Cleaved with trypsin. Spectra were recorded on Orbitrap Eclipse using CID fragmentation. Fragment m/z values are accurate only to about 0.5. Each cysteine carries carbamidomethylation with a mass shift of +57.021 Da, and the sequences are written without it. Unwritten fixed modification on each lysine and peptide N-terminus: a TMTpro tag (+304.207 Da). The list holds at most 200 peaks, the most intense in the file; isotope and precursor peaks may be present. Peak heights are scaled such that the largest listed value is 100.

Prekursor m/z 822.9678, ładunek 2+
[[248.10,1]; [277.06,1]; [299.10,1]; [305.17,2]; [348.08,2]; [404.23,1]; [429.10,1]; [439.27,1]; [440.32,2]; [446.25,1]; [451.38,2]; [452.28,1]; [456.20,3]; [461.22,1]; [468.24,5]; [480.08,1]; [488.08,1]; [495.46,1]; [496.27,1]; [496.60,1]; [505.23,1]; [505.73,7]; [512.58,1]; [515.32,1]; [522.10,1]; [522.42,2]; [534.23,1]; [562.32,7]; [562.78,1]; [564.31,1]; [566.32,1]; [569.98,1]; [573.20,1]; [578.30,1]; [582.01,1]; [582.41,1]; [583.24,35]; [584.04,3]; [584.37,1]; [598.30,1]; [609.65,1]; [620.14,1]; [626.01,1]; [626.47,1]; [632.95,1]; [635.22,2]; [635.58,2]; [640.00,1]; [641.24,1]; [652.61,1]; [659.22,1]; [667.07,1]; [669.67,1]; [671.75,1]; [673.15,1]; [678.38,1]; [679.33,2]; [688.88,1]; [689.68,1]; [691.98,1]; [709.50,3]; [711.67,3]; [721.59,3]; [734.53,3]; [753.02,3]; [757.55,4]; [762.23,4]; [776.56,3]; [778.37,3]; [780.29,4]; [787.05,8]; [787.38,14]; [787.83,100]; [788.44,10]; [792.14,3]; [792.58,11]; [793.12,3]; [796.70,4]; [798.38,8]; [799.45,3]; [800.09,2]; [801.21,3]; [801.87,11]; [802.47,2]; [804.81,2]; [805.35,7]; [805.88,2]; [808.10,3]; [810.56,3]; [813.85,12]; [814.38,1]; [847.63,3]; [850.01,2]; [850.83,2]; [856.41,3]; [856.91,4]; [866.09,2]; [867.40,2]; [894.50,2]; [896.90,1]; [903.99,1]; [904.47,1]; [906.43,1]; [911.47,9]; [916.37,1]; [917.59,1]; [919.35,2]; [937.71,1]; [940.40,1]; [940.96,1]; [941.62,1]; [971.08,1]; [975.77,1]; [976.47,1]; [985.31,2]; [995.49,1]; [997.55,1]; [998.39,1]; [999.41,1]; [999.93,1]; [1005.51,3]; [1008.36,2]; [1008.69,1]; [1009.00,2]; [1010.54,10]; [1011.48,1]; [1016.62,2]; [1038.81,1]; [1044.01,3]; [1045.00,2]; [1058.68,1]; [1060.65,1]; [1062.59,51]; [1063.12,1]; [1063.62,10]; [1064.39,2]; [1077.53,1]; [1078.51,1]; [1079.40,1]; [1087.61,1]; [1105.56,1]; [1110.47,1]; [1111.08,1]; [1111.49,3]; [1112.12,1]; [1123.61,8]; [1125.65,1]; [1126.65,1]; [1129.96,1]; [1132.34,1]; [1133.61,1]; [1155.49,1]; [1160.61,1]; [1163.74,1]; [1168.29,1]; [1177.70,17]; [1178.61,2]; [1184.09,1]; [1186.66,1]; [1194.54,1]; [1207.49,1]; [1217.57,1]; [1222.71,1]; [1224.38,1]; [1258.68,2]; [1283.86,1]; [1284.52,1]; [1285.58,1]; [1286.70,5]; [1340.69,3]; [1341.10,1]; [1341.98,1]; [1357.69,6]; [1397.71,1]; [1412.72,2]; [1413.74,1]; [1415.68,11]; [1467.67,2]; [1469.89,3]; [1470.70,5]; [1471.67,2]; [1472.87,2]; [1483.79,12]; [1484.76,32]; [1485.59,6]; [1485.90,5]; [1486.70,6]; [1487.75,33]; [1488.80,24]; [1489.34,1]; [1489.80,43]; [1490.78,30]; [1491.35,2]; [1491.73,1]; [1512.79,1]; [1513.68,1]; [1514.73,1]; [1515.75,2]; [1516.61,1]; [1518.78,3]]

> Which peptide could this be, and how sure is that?
YDGSALVLYALR
Conf.: confident, 99%

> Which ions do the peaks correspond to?
468.24  b1
583.24  b2
635.22  y5
734.53  y6
780.29  b5-H2O
798.38  b5
799.45  b5 iso1
813.85  parent-H2O++
847.63  y7
911.47  b6
1005.51  y9
1010.54  b7
1011.48  b7 iso1
1062.59  y10
1123.61  b8
1177.70  y11
1178.61  y11 iso1
1286.70  b9
1357.69  b10
1470.70  b11
1471.67  b11 iso1

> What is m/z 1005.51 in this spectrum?
m/z 1005.51 is assigned as y9, that is, the last 9 residues (SALVLYALR), charge 1+.

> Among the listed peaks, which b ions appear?
b1, b2, b5, b6, b7, b8, b9, b10 and b11.

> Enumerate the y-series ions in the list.
y5, y6, y7, y9, y10 and y11.

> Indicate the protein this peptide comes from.
Aminopeptidase N (KY5_5922, A0A291QGK6), residues 417 to 428; the same sequence is also encoded elsewhere (other genes: 2).